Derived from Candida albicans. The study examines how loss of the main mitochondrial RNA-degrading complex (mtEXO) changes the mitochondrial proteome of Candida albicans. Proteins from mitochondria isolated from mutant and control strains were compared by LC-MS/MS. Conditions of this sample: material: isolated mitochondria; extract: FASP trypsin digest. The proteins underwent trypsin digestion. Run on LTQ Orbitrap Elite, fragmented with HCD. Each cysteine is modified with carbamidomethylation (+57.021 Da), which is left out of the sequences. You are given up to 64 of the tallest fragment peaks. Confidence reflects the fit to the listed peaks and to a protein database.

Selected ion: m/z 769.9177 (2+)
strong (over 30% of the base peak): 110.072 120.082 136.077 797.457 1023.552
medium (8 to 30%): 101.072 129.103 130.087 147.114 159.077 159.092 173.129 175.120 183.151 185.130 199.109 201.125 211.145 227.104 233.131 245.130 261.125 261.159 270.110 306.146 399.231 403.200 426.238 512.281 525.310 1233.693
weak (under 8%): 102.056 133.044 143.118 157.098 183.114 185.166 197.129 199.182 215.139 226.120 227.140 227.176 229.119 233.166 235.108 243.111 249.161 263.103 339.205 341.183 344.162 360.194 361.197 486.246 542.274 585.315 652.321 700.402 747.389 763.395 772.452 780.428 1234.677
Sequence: SAFPLPEPPQLTNK - very high
PTMs: none; Elemental formula: C71H111N17O21; Theoretical neutral mass: 1537.8140 Da; Mass error: +4.4 ppm; Intensity explained: 43%; Bonds covered: 8 of 13; Source protein: Electron transfer flavoprotein-ubiquinone oxidoreductase (CAALFM_C501960CA, A0A1D8PNB3); Order not fixed by the main ion series: S1-A2, P6-E7, P9-T12
Assignments:
y(1) 147.114
y(2) 261.159
y(6) 700.402
y(7) 797.457
y(7)++ 399.231
y(9) 1023.552
y(9)++ 512.281
y(11) 1233.693
b(2) 159.077
b(3) 306.146
b(4) 403.200
y(1)-H2O 129.103
y(1)-NH3 130.087
y(7)-NH3 780.428
internal PQL 339.205
Q immonium 101.072
E immonium 102.056
F immonium 120.082